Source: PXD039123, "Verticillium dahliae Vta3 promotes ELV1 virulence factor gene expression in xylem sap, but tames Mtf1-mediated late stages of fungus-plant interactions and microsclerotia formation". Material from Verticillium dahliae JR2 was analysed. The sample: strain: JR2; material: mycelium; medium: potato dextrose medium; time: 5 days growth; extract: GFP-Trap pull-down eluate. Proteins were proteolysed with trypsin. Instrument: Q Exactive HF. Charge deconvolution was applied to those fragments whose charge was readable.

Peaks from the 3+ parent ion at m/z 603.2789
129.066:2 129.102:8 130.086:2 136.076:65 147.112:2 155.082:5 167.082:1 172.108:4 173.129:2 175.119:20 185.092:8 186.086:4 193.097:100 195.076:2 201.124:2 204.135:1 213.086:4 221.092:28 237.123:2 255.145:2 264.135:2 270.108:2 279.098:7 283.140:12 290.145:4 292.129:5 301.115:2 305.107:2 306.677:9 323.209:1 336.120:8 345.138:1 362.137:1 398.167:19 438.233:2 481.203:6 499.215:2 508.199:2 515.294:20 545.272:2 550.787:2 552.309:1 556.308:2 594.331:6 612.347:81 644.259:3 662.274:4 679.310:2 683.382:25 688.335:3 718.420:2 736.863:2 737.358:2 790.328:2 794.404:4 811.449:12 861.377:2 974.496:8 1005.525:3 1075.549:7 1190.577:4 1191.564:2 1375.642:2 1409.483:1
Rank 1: GYDPGQDTYQAPPKDR, probability 99%
Precursor mass error: -1.3 ppm
Cleavages seen: 12 of 15
Labelled peaks: 136.076 (imm(Y)); 155.082 (internal-PG); 175.119 (y1); 185.092 (internal-DP-CO); 186.086 (internal-GQ); 193.097 (a2); 213.086 (internal-DP); 221.092 (b2); 264.135 (internal-YQ-CO); 270.108 (internal-DPG); 279.098 (internal-YD); 283.140 (internal-PGQ); 290.145 (y2); 292.129 (internal-YQ); 301.115 (internal-GQD); 306.677 (y5++); 323.209 (internal-PPK); 336.120 (b3); 345.138 (internal-QDT); 398.167 (internal-DPGQ); 438.233 (internal-PPKD); 499.215 (internal-PGQDT); 515.294 (y4); 594.331 (y5-H2O); 612.347 (y5); 662.274 (internal-PGQDTY); 683.382 (y6); 688.335 (y12++); 736.863 (y13++); 737.358 (y13++ 13C); 794.404 (y7-NH3); 811.449 (y7); 974.496 (y8); 1075.549 (y9); 1190.577 (y10); 1375.642 (y12)